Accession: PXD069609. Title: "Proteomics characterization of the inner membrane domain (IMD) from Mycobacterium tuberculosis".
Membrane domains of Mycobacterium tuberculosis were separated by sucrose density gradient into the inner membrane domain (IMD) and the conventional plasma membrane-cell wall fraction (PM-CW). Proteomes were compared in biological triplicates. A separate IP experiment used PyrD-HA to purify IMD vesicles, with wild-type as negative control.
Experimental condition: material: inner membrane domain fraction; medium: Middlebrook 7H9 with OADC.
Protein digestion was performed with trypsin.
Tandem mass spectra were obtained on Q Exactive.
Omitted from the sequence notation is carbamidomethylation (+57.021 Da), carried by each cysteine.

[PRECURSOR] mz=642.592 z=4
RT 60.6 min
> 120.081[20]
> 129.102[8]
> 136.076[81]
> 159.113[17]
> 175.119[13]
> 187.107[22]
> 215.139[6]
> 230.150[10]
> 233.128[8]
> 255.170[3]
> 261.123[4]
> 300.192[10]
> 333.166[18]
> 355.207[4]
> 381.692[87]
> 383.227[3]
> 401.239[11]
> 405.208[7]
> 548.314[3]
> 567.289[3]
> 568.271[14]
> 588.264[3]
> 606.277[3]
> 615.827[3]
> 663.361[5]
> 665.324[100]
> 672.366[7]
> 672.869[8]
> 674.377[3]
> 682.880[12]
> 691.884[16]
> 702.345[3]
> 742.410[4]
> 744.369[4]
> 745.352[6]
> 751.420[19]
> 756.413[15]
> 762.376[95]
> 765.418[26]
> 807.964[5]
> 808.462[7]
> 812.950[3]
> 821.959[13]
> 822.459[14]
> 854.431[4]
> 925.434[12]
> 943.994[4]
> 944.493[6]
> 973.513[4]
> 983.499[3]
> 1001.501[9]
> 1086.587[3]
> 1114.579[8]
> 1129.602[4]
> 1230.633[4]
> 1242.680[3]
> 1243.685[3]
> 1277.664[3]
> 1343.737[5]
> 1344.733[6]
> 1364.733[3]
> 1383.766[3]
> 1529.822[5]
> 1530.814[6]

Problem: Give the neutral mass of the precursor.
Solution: It comes to 2566.339 Da, via (m/z − 1.00728) × 4.

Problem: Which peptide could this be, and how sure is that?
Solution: SVLTKPTRPDLSSFIYPPYTER
Probability: 99%

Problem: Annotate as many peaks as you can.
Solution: y1 = 175.119; y3 = 405.208; y4 = 568.271; y5 = 665.324; y5^2 = 333.166; y6 = 762.376; y6^2 = 381.692; y7 = 925.434; b2 = 187.107; b3 = 300.192; b4 = 401.239; b10^2 = 548.314; b13^2 = 691.884; b14 = 1529.822; b14^2 = 765.418; b15^2 = 821.959; y6-H2O = 744.369; y6-NH3 = 745.352; b4-H2O = 383.227; b13-H2O^2 = 682.880; b14-H2O^2 = 756.413; b15-H2O^2 = 812.950; a2 = 159.113; internal LT = 215.139; internal TK = 230.150; internal YP-CO = 233.128; internal YP = 261.123; internal PTR = 355.207; internal PTRPD = 567.289; internal PPYTE = 588.264; F immonium = 120.081; Y immonium = 136.076; b15^2 M+1 = 822.459; b14 M+1 = 1530.814

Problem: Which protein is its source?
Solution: Aldehyde dehydrogenase (calB, A0A0U0QLZ5), residues 476 to 497; number of other genes with the same peptide: 2.